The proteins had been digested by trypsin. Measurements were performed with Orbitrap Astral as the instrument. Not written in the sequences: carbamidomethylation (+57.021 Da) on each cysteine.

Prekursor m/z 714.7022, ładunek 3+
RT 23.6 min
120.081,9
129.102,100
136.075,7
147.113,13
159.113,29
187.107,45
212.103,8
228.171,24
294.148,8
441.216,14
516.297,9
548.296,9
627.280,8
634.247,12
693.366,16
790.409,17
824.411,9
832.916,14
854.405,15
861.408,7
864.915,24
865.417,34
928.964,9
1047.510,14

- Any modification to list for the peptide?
  Yep: oxidation on M18.

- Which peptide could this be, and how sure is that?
  * SVVKPNSYGDIKNLADFM[Oxidation]K	very strong, 99%

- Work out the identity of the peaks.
  147.113 -> y1 +K, 294.148 -> y2 +M[Oxidation], 441.216 -> y3 +F, 627.280 -> y5 +AD, 854.405 -> y7 +NL, 548.296 -> y9++ +IK, 864.915 -> y15++, 928.964 -> y16++ +K, 187.107 -> b2 +SV, 1047.510 -> b10, 129.102 -> y1-H2O, 790.409 -> y7-CH4SO, 516.297 -> y9-CH4SO++, 832.916 -> y15-CH4SO++, 159.113 -> a2, 693.366 -> p-CH4SO+++, 212.103 -> int PN, 228.171 -> int VK, 634.247 -> int PNSYGD, 120.081 -> immonium F, 136.075 -> immonium Y, 865.417 -> y15++ 13C

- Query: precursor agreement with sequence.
  Error +1.0 ppm vs. calculated m/z 714.7015.

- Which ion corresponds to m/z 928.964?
  The signal at m/z 928.964 corresponds to y16++, namely the last 16 residues (KPNSYGDIKNLADFMK), charge 2+.

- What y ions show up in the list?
  y1, y2, y3, y5, y7, y9, y15 and y16.